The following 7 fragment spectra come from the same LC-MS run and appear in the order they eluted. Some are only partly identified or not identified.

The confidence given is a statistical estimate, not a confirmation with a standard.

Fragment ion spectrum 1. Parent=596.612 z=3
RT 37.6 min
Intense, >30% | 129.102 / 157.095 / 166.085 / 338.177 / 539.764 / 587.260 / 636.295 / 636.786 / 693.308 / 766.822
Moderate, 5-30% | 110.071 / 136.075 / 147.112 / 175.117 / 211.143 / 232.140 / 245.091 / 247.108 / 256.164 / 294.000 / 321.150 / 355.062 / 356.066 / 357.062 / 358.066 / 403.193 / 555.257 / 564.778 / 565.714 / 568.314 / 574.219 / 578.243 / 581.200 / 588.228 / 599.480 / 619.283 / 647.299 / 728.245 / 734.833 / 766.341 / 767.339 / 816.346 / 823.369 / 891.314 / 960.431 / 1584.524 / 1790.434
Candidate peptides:
1) GVVM[+15.9949]NPVDHPH[+57.0215]GGGEGR (low, 50%)
2) GVVM[+15.9949]NPVDH[+57.0215]PHGGGEGR (very low, 15%)
3) other (very low, 35%)
These differ only in where the modification sits.
Annotated peaks for the leading candidate:
- 129.102: a2+
- 636.295: y12++
- 693.308: y13++
- 766.822: y14++
- 157.095: b2+
- 256.164: b3+
- 823.369: y8+
- 816.346: y15++
- 960.431: y9+
- 175.117: y1+
- 110.071: H immonium
- 403.193: b4+
- 734.833: y14-CH4SO++
- 232.140: y2+

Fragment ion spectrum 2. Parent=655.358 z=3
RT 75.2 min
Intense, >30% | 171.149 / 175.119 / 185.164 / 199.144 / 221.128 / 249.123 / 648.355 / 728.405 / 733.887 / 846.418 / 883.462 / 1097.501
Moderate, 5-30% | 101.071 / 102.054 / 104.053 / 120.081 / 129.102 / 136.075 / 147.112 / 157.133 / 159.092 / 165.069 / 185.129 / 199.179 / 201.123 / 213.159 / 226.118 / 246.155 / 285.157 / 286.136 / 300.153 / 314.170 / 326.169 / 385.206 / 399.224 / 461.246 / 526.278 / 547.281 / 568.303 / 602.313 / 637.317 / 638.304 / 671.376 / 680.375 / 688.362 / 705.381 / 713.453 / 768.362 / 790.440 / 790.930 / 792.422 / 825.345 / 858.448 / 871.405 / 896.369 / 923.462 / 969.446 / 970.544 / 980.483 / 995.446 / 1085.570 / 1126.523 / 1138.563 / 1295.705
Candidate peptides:
1) VVDALGNPIDGK[+57.0215]GPINATR (medium, 75%)
2) other (very low, 25%)
Annotated peaks:
- 171.149: a2+
- 648.355: y12++
- 199.144: b2+
- 733.887: y14++
- 728.405: y7+
- 175.119: y1+
- 883.462: y17++
- 314.170: b3+
- 970.544: y9+
- 1295.705: y12+
- 1085.570: y10+
- 385.206: b4+
- 157.133: int. AL-CO
- 185.129: int. AL
- 705.381: y13++
- 326.169: int. PID
- 399.224: int. VDAL
- 300.153: int. DAL
- 285.157: int. LGN
- 671.376: y6+
- 461.246: y4+

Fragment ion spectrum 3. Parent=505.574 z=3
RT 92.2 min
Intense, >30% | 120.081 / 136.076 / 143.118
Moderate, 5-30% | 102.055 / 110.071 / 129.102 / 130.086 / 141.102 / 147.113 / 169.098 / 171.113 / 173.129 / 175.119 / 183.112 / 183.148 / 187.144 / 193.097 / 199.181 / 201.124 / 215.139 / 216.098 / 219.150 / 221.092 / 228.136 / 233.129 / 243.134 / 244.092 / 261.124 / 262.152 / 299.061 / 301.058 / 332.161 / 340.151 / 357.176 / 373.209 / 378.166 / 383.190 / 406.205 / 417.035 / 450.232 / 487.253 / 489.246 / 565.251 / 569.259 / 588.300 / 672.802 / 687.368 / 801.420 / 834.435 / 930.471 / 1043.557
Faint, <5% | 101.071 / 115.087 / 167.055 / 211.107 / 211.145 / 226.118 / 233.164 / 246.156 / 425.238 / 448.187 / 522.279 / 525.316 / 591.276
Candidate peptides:
1) GIYPAVDPLDSTSR with an aluminium ion in place of three protons (+23.958 Da); the site is not settled (low, 40%)
2) other (low, 60%)
Annotated peaks:
- 136.076: Y immonium
- 143.118: a2+
- 175.119: y1+
- 450.232: y4+
- 171.113: b2+
- 672.802: y12++
- 332.161: int. YPA
- 262.152: y2+
- 591.276: y11++

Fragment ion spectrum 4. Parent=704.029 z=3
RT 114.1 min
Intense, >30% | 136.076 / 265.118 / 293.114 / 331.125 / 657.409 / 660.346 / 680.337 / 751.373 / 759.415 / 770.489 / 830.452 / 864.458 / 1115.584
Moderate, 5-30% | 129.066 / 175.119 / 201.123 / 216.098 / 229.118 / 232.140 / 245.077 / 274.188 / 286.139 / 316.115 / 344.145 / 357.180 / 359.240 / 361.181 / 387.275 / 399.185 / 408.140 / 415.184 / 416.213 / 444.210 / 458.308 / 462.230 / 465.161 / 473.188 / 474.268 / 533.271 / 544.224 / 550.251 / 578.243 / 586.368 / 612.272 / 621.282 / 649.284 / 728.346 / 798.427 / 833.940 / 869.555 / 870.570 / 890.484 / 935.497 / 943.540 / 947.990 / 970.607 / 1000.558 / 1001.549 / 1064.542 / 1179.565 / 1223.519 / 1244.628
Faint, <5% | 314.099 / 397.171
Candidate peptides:
1) TNDIAGDGTTTATVLAQAIVR with a sodium ion in place of a proton (+21.982 Da); the site is not settled (low, 45%)
2) TNDLAGDGTTTATVLAQAIVR with a sodium ion in place of a proton (+21.982 Da) (unlocalised) (low, 45%)
The I/L forms fit the peaks equally well.
Annotated peaks for the leading candidate:
- 770.489: y7+
- 657.409: y6+
- 331.125: b3+
- 586.368: y5+
- 833.940: y17++
- 216.098: b2+
- 175.119: y1+
- 458.308: y4+
- 798.427: y16++
- 970.607: y9+
- 869.555: y8+
- 416.213: a4+
- 947.990: y19++
- 357.180: int. DIAG
- 387.275: y3+
- 444.210: b4+
- 890.484: y18++
- 1223.519: b13-H2O+
- 274.188: y2+
- 314.099: b3-NH3+

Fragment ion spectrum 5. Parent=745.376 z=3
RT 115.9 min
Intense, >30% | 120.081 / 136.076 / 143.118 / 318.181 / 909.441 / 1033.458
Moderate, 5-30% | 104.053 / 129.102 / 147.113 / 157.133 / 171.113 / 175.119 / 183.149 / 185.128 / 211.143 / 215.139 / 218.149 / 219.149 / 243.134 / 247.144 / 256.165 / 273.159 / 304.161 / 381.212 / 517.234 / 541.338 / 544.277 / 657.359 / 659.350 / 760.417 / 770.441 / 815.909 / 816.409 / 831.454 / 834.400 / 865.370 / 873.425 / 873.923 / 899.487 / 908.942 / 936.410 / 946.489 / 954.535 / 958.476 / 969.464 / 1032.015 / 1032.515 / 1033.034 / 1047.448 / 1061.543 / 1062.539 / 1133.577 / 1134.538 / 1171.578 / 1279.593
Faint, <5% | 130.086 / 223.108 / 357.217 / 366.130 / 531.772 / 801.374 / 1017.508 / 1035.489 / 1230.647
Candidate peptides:
1) GLFVADERDPAYELIYYAK with an M+1 precursor (high, 99%)
Annotated peaks:
- 120.081: F immonium
- 136.076: Y immonium
- 909.441: y15++ iso1
- 143.118: a2+
- 318.181: b3+
- 908.942: y15++
- 219.149: int. FV-CO
- 1062.539: y8+
- 1032.515: y17++ iso1
- 171.113: b2+
- 816.409: y13++ iso1
- 958.476: y16++
- 544.277: y4+
- 815.909: y13++
- 243.134: int. EL
- 218.149: y2+
- 381.212: y3+
- 147.113: y1+
- 215.139: int. EL-CO
- 1032.015: y17++
- 770.441: y6+
- 873.923: y14++ iso1
- 657.359: y5+
- 899.487: y7+
- 129.102: y1-H2O+
- 873.425: y14++
- 1133.577: y9+
- 247.144: int. FV
- 1171.578: b11+
- 130.086: y1-NH3+
- 1230.647: y10+
- 1035.489: b18-NH3++
- 531.772: y8++

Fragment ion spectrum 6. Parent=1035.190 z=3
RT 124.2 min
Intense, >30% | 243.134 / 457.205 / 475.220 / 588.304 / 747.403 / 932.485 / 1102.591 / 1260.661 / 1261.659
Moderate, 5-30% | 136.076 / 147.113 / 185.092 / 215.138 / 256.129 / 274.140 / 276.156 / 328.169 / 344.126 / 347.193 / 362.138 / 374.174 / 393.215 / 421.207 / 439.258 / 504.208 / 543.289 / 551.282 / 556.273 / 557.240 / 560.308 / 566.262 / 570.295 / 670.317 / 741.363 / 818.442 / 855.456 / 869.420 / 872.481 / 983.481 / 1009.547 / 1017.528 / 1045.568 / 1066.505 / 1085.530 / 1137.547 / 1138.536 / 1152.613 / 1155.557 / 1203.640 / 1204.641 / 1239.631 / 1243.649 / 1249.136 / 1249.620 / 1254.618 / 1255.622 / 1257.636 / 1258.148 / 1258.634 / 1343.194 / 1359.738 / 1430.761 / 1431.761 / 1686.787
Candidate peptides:
1) IEMTLPGLC[+57.0215]ELAQGGTAVGTGLNAPVGFAEK with an M+2 precursor (low, 50%)
2) IEMTLPGLC[+57.0215]ELAQ[+0.9840]GGTAVGTGLNAPVGFAEK with an M+1 precursor (low, 45%)
A deamidated peptide is hard to tell from a heavier isotope of the unmodified one.
Annotated peaks for the leading candidate:
- 1261.659: y13+ iso1
- 747.403: y7+
- 1260.661: y13+
- 475.220: b4+
- 588.304: b5+
- 243.134: b2+
- 932.485: y9+
- 1102.591: y11+
- 570.295: b5-H2O+
- 818.442: y8+
- 347.193: y3+
- 551.282: y5+
- 560.308: a5+
- 1359.738: y14+
- 1204.641: y12+ iso1
- 147.113: y1+
- 1249.136: y26-NH3++
- 215.138: a2+
- 344.126: int. EMT-H2O
- 1203.640: y12+
- 1045.568: y10+
- 1431.761: y15+ iso1
- 855.456: b8+
- 362.138: int. EMT
- 543.289: y11-NH3++
- 374.174: b3+
- 1430.761: y15+
- 276.156: y2+
- 557.240: int. PGLC[+57.0215]E

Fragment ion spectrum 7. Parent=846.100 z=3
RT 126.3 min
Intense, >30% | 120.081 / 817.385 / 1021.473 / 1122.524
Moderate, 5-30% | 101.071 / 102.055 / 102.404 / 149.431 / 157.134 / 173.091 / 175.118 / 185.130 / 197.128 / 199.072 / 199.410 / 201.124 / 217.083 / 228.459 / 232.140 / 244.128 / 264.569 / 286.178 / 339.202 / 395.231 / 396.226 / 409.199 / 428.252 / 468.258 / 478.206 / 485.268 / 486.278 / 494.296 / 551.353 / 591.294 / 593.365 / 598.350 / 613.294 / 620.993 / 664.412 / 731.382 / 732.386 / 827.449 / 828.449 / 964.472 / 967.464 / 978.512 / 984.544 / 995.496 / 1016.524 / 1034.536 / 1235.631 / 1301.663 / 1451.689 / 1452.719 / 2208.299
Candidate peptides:
1) AITAAGLAVTDVSEITGFPEIMDGR with an M+2 precursor (fairly high, 85%)
2) TIAAAGLAVTDVSEITGFPEIMDGR with an M+2 precursor (very low, 10%)
Different peptides fit this precursor.
Annotated peaks for the leading candidate:
- 817.385: y7+
- 1021.473: y9+
- 120.081: F immonium
- 1122.524: y10+
- 232.140: y2+
- 1016.524: y19-H2O++
- 157.134: a2+
- 485.268: b6+
- 185.130: b2+
- 598.350: b7+
- 964.472: y8+
- 591.294: y5+
- 1235.631: y11+
- 428.252: b5+
- 409.199: y7++
- 201.124: int. VT
- 102.055: E immonium
- 1451.689: y13+
- 199.072: int. TD-H2O
- 478.206: y4+
- 286.178: b3+
- 175.118: y1+
- 984.544: b11+
- 173.091: int. TA
- 217.083: int. TD
- 339.202: b4-H2O+
- 244.128: int. TAA

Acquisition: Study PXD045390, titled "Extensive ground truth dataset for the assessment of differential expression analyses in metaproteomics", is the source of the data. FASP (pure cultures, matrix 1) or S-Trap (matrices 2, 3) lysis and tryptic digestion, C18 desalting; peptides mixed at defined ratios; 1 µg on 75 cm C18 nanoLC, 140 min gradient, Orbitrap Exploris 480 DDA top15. The peptides result from digestion with trypsin. The instrument in this experiment was Orbitrap Exploris 480; ions were fragmented by HCD.